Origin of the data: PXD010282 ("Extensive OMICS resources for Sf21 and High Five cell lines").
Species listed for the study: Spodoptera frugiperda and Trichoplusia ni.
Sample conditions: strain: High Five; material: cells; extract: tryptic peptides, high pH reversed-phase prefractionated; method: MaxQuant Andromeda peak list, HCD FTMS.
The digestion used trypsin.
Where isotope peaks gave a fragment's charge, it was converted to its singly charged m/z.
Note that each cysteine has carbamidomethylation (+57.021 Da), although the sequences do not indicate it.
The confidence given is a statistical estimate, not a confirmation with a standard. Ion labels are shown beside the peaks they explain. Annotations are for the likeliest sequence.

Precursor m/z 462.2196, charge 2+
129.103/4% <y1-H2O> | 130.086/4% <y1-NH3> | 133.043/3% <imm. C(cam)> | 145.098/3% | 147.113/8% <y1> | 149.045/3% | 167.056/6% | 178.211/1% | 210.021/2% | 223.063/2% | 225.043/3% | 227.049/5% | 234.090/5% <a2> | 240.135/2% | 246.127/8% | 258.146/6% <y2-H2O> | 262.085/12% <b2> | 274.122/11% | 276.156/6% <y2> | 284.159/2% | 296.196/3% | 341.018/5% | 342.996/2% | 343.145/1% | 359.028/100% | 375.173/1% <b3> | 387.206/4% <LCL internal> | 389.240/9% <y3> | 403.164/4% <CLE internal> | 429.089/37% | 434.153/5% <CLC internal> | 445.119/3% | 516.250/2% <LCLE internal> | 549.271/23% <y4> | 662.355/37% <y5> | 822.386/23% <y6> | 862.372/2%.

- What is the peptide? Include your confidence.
  TCLCLEK (secure, 99%)

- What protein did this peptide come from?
  PC4 and SFRS1-interacting protein isoform X1 (LOC113504271, A0A7E5WNH3, Trichoplusia ni), residues 401 to 407.